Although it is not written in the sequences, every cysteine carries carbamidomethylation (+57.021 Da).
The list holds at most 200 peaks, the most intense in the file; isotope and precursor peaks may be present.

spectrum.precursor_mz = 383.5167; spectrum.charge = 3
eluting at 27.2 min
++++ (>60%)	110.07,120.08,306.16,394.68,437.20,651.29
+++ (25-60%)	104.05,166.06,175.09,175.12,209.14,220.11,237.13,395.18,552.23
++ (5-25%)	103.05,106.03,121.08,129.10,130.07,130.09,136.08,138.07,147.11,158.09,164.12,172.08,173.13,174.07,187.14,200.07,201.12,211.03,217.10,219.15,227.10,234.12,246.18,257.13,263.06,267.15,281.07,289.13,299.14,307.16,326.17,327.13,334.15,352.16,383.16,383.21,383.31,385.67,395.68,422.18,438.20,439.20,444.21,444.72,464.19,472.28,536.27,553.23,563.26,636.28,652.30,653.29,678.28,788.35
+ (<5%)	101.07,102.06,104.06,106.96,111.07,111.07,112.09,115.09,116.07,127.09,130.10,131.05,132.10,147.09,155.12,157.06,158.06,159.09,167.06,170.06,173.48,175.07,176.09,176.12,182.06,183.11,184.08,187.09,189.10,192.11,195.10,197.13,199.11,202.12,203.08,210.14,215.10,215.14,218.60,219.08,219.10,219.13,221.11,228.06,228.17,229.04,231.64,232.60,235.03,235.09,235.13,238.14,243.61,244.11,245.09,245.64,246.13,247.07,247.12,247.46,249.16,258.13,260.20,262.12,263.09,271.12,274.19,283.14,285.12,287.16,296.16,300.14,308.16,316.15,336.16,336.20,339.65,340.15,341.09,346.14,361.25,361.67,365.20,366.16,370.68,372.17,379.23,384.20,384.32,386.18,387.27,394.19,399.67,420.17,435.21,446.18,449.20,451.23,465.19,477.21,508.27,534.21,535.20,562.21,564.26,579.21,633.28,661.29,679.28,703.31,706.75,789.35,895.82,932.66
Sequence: NFVHVDMMR
Posterior probability: 99%
Modifications: none
Calculated mass: 1147.5267 Da
Precursor error: +1.4 ppm
Bond coverage: 7 of 8
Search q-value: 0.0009
Measured neutral mass: 1147.528 Da
Stretches of unproven order: N1-F2
Ions assigned: 175.12 (y1); 306.16 (y2); 437.20 (y3); 552.23 (y4); 651.29 (y5); 788.35 (y6); 394.68 (y6^2); 444.21 (y7^2); 262.12 (b2); 158.09 (y1-NH3); 289.13 (y2-NH3); 420.17 (y3-NH3); 534.21 (y4-H2O); 535.20 (y4-NH3); 633.28 (y5-H2O); 385.67 (y6-H2O^2); 435.21 (y7-H2O^2); 244.11 (b2-H2O); 245.09 (b2-NH3); 234.12 (a2); 209.14 (internal VH-CO); 215.10 (internal VD); 219.08 (internal DM-CO); 235.09 (internal MM-CO); 237.13 (internal VH); 247.07 (internal DM); 263.09 (internal MM); 336.20 (internal VHV); 346.14 (internal VDM); 352.16 (internal HVD); 384.20 (internal FVH); 451.23 (internal VHVD); 104.05 (imm. M); 110.07 (imm. H); 112.09 (imm. R-NH3); 120.08 (imm. F); 111.07 (imm. H iso1); 121.08 (imm. F iso1); 176.12 (y1 iso1); 210.14 (internal VH-CO iso1); 235.13 (a2 iso1); 238.14 (internal VH iso1); 307.16 (y2 iso1); 308.16 (y2 iso2); 386.18 (y6-H2O^2 iso1); 395.18 (y6^2 iso1); 438.20 (y3 iso1); 439.20 (y3 iso2); 444.72 (y7^2 iso1); 553.23 (y4 iso1); 652.30 (y5 iso1); 789.35 (y6 iso1)

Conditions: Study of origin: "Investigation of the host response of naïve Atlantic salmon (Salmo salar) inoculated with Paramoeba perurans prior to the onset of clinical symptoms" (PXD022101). The sample under study is from Salmo salar. Experimental condition: material: blood serum. Digestion of the proteins employed trypsin. Instrument: Q Exactive, HCD.